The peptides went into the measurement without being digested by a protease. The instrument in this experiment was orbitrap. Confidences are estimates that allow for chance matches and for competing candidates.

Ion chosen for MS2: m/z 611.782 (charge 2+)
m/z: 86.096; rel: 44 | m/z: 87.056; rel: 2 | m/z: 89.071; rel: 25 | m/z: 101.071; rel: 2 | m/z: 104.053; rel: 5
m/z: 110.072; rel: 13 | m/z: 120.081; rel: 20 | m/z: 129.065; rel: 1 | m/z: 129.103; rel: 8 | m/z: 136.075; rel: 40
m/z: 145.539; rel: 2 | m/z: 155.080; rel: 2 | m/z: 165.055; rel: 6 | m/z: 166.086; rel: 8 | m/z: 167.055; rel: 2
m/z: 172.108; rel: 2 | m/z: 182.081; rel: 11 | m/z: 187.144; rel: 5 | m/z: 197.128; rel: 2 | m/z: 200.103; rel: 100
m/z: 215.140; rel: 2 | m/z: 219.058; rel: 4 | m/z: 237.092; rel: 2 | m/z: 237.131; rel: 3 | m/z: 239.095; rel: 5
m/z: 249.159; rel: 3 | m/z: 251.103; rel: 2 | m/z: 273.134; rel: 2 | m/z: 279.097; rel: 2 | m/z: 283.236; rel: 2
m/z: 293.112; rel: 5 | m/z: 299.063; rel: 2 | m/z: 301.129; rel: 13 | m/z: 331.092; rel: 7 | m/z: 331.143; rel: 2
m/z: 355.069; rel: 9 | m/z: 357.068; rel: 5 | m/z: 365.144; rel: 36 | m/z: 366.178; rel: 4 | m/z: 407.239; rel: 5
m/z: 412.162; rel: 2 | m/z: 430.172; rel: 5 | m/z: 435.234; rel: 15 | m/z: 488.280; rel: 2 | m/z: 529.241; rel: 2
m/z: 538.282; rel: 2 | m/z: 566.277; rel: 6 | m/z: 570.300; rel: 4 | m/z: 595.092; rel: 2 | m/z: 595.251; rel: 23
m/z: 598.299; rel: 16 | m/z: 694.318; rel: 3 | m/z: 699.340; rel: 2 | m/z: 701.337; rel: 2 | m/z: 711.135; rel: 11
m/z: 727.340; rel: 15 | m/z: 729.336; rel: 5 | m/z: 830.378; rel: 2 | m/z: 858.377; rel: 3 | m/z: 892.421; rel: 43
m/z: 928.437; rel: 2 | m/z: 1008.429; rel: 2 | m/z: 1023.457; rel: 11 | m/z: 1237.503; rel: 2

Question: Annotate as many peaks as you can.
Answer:
mz,ion
101.071,immonium Q
104.053,immonium M
110.072,immonium H
120.081,immonium F
136.075,immonium Y
166.086,y1+
172.108,a2+
200.103,b2+
273.134,HY-CO internal
293.112,YE internal
301.129,HY internal
331.143,b3+
412.162,HYE-H2O internal
430.172,HYE internal
435.234,PTVH internal
529.241,b5+
595.251,y4+
598.299,PTVHY internal
694.318,y5+
727.340,PTVHYE internal
892.421,y7+
928.437,b8+
1023.457,y8+

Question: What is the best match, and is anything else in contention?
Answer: AQMPTVHYEF
Assignment confidence: near certain